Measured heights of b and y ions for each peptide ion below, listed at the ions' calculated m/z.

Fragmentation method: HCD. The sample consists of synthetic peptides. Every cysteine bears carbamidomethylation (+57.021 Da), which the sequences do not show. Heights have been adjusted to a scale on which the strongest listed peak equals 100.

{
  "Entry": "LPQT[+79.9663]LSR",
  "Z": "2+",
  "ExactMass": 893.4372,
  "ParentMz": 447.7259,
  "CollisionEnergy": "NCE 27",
  "peak_list": [[175.119, 3, "y1"], [211.144, 3, "b2"], [262.151, 4, "y2"], [342.657, 2, "y5(2+)"], [375.235, 5, "y3"], [391.184, 100, "y6(2+)"], [556.249, 2, "y4"], [684.308, 5, "y5"], [781.360, 12, "y6"]]
}

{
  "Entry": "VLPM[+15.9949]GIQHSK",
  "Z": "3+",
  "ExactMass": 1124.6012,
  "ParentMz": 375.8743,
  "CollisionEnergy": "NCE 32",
  "peak_list": [[147.113, 28, "y1"], [186.106, 4, "y3(2+)"], [213.160, 52, "b2"], [234.145, 82, "y2"], [306.677, 5, "y5(2+)"], [335.188, 16, "y6(2+)"], [371.204, 72, "y3"], [408.705, 16, "y7(2+)"], [457.232, 67, "y8(2+)"], [499.262, 26, "y4"], [612.346, 11, "y5"], [669.368, 100, "y6"], [816.403, 40, "y7"]]
}

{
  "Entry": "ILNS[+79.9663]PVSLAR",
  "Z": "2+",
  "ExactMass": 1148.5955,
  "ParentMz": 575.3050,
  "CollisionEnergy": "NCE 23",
  "peak_list": [[175.119, 24, "y1"], [227.175, 50, "b2"], [246.156, 14, "y2"], [341.218, 19, "b3"], [359.240, 14, "y3"], [446.272, 25, "y4"], [462.221, 100, "y8(2+)"], [508.217, 8, "b4"], [518.763, 61, "y9(2+)"], [642.393, 69, "y6"], [704.338, 10, "b6"], [809.392, 29, "y7"], [923.435, 78, "y8"]]
}

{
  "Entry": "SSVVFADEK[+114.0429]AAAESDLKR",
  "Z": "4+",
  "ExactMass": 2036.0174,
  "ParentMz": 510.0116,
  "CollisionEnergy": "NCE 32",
  "peak_list": [[175.071, 55, "b2"], [175.119, 60, "y1"], [208.653, 12, "y3(2+)"], [266.166, 4, "y4(2+)"], [274.140, 31, "b3"], [303.214, 11, "y2"], [309.682, 17, "y5(2+)"], [373.208, 14, "b4"], [374.203, 10, "y6(2+)"], [409.722, 20, "y7(2+)"], [416.298, 29, "y3"], [445.241, 39, "y8(2+)"], [480.759, 37, "y9(2+)"], [482.911, 7, "y12(3+)"], [506.590, 13, "y13(3+)"], [520.277, 5, "b5"], [531.325, 21, "y4"], [555.613, 43, "y14(3+)"], [588.636, 10, "y15(3+)"], [601.828, 35, "y10(2+)"], [618.357, 73, "y5"], [666.349, 29, "y11(2+)"], [706.341, 6, "b7"], [723.863, 65, "y12(2+)"], [747.400, 58, "y6"], [759.381, 100, "y13(2+)"], [818.437, 77, "y7"], [832.916, 78, "y14(2+)"], [882.450, 13, "y15(2+)"], [889.474, 64, "y8"], [960.511, 67, "y9"], [1202.649, 7, "y10"]]
}

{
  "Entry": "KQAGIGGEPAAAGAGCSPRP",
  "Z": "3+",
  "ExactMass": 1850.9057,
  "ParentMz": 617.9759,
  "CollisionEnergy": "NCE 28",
  "peak_list": [[116.071, 5, "y1"], [257.161, 2, "b2"], [272.172, 2, "y2"], [328.198, 3, "b3"], [337.158, 4, "y6(2+)"], [369.224, 16, "y3"], [371.198, 6, "b8(2+)"], [372.677, 6, "y7(2+)"], [401.187, 8, "y8(2+)"], [419.725, 23, "b9(2+)"], [436.706, 12, "y9(2+)"], [455.243, 24, "b10(2+)"], [456.257, 24, "y4"], [472.224, 6, "y10(2+)"], [490.762, 27, "b11(2+)"], [498.303, 12, "b5"], [526.280, 13, "b12(2+)"], [554.791, 15, "b13(2+)"], [556.269, 22, "y12(2+)"], [590.309, 3, "b14(2+)"], [616.287, 18, "y5"], [673.309, 77, "y6"], [741.389, 47, "b8"], [744.346, 28, "y7"], [801.367, 100, "y8"], [862.413, 3, "y19(2+)"], [868.928, 3, "b19(2+)"], [872.404, 39, "y9"], [909.479, 23, "b10"], [943.441, 21, "y10"], [980.516, 20, "b11"], [1014.479, 6, "y11"], [1051.553, 8, "b12"], [1108.575, 3, "b13"], [1111.531, 2, "y12"]]
}

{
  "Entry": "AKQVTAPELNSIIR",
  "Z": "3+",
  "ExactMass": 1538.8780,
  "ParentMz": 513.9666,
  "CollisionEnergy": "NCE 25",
  "peak_list": [[175.119, 4, "y1"], [200.139, 6, "b2"], [288.203, 10, "y2"], [300.179, 3, "b6(2+)"], [301.685, 4, "y5(2+)"], [328.198, 2, "b3"], [348.706, 8, "b7(2+)"], [358.227, 6, "y6(2+)"], [401.287, 12, "y3"], [413.227, 9, "b8(2+)"], [427.266, 8, "b4"], [469.769, 5, "b9(2+)"], [471.274, 100, "y8(2+)"], [488.319, 33, "y4"], [506.793, 12, "y9(2+)"], [526.790, 2, "b10(2+)"], [528.314, 10, "b5"], [557.317, 1, "y10(2+)"], [570.306, 3, "b11(2+)"], [599.351, 41, "b6"], [602.362, 60, "y5"], [715.446, 22, "y6"], [825.446, 28, "b8"], [844.489, 7, "y7"], [938.531, 5, "b9"], [941.541, 7, "y8"]]
}